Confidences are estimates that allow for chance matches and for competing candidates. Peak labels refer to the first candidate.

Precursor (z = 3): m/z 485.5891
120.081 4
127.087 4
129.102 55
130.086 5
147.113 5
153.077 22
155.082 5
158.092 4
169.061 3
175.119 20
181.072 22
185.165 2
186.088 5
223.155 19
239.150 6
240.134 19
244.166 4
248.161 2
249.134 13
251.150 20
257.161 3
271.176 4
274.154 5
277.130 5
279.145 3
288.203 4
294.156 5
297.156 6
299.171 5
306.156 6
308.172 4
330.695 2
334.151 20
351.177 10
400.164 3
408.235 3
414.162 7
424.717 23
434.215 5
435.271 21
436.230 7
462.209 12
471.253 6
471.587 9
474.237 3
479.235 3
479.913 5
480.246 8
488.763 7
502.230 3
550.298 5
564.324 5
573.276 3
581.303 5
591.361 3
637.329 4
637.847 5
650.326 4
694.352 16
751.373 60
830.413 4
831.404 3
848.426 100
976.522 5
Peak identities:
175.119 → y1 +R
288.203 → y2 +L
435.271 → y3 +F
550.298 → y4 +D
637.329 → y5 +S
694.352 → y6 +G
751.373 → y7 +G
848.426 → y8 +P
424.717 → y8^2
976.522 → y9 +K
488.763 → y9^2
581.303 → y11^2 +GQ
637.847 → y12^2 +L
181.072 → b1 +[Carbamyl]-H
294.156 → b2 +L
351.177 → b3 +G
479.235 → b4 +Q
158.092 → y1-NH3
271.176 → y2-NH3
830.413 → y8-H2O
831.404 → y8-NH3
480.246 → y9-NH3^2
462.209 → b4-NH3
502.230 → b10-NH3^2
153.077 → a1
479.913 → precursor-NH3^3
127.087 → internal PG-CO
155.082 → internal PG
186.088 → internal GQ
257.161 → internal QK
299.171 → internal LGQ
414.162 → internal PGGSD
120.081 → immonium F
Likeliest peptide: [Carbamyl]-HLGQKPGGSDFLR
Confidence: 0.99
Other possibilities: none found
Modifications: carbamylation on the N-terminus
Precursor mass error: +2.0 ppm
Backbone bonds with an ion: 12 of 12
From protein: cAMP-regulated phosphoprotein 19 (ARPP19, P56211)
Location: 38-50
Taxon: Homo sapiens
Measured neutral mass: 1453.745 Da

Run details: The sample is from Homo sapiens. For these spectra the fragmentation method was HCD.